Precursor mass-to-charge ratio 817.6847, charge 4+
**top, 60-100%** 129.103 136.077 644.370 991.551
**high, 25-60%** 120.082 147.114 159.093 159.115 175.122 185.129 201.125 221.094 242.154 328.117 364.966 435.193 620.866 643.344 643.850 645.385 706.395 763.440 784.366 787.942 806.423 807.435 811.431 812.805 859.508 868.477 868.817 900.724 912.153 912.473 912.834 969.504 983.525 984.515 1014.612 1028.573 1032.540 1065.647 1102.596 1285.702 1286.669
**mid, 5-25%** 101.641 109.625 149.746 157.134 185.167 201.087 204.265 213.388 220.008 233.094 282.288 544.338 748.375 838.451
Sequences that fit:
1. YGVDVMALLDKANTTTYGNPELTKVEIGVR, good
Chemical formula: C144H235N37O47S
Theoretical neutral mass: 3266.6857 Da
Matched intensity: 26%
Bonds covered: 11 of 29
Species: Acididesulfobacillus acetoxydans
Neutral mass: 3266.710 Da
Residues whose order the peaks leave open: Y1-G2, A7-T15, G18-N19, P20-E21, L22-V29
Peak labels: 136.08 imm. Y | 175.12 y1 | 221.09 b2 | 435.19 b4 | 620.87 y11++ | 706.40 y13++ | 787.94 y14++ | 838.45 y15++ | 868.48 y24+++ | 868.82 y24+++ isotope | 912.15 y25+++ | 983.53 y27+++ | 1014.61 y9

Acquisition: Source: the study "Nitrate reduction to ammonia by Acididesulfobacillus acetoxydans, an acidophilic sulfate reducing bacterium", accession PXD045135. Source species: Acididesulfobacillus acetoxydans. Sample conditions: strain: DSM 29876; material: cells; medium: anoxic basal medium with glycerol and yeast extract; time: mid-exponential phase; treatment: nitrate as electron acceptor (20 mM nitrate). Digestion: trypsin. Acquisition: HCD on Orbitrap Exploris 480.